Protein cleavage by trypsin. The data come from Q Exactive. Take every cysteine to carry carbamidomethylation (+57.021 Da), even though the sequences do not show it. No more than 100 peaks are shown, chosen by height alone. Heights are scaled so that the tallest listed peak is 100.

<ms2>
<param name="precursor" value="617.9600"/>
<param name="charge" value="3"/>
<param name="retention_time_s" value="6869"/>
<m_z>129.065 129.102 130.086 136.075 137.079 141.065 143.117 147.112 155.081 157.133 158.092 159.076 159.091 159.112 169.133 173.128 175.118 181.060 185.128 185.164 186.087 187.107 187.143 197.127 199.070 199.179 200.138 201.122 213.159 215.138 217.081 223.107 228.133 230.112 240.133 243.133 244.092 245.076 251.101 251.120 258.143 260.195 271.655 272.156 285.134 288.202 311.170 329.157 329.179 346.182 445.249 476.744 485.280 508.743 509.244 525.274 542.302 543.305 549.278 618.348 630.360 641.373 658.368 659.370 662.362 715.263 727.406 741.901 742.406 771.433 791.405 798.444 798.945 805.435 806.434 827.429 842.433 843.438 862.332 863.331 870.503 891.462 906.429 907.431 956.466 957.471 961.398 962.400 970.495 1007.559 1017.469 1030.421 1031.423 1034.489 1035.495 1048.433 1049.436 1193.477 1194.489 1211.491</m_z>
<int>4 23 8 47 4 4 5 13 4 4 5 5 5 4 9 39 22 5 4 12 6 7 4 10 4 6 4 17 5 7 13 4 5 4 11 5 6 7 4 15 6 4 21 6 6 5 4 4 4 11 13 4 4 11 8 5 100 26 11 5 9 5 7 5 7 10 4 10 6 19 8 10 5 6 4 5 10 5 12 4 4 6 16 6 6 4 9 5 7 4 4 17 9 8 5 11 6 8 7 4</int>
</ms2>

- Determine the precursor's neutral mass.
  1850.858 Da, where the mass equals 3 times (m/z − 1.00728).

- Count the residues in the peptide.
  Length: 16 residues.

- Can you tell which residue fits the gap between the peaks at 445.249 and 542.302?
  Between the peaks lies a gap of 97.053, matching proline (P), for which the residue mass is 97.053.

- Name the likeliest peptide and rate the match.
  DEDAFHFVSYVPVNGR [near certain, 99%]

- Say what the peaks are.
  136.08 is immonium Y, 137.08 is immonium Y 13C, 158.09 is y1-NH3, 175.12 is y1, 217.08 is a2, 245.08 is b2, 271.66 is y5²⁺, 272.16 is y5²⁺ 13C, 311.17 is internal PVN, 329.16 is y3-NH3, 346.18 is y3, 445.25 is y4, 525.27 is y5-NH3, 542.30 is y5, 543.31 is y5 13C, 641.37 is y6, 715.26 is b6, 862.33 is b7, 863.33 is b7 13C, 891.46 is y8, 961.40 is b8, 962.40 is b8 13C, 1030.42 is b9-H2O, 1031.42 is b9-H2O 13C, 1048.43 is b9, 1049.44 is b9 13C, 1193.48 is b10-H2O, 1194.49 is b10-H2O 13C, 1211.49 is b10
Likely interfering peptide: SLQDELNM[+15.9949]LR, charge 2, m/z 617.81; its peaks: 201.12 is b2, 288.20 is y2, 329.18 is b3, 549.28 is y4, 662.36 is y5, 791.41 is y6, 906.43 is y7, 1034.49 is y8